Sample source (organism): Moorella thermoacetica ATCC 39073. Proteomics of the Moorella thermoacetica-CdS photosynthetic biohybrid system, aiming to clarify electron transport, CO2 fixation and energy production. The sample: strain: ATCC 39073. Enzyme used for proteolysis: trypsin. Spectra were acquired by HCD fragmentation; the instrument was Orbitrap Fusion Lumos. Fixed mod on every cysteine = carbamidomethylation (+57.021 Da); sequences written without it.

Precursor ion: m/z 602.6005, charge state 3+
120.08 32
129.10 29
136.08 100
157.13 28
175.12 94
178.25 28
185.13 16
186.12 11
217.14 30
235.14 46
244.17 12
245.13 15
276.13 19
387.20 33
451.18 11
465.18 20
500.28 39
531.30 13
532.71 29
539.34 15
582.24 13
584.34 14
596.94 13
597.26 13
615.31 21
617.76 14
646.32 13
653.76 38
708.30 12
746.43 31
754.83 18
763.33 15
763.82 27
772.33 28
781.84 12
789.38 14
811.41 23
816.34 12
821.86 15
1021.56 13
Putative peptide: YVQAWENYVDLPDR plus a calcium ion in place of two protons (+37.947 Da), site not determined
Confidence: highly likely, 90%
Neutral mass: 1804.780 Da
Identified fragments: 136.08 [immonium Y]; 175.12 [y1]; 235.14 [a2]; 245.13 [b2-H2O]; 387.20 [y3]; 500.28 [y4]; 615.31 [y5]; 708.30 [y11++]; 763.33 [y12-H2O++]; 763.82 [y12-NH3++]; 772.33 [y12++]; 821.86 [y13++]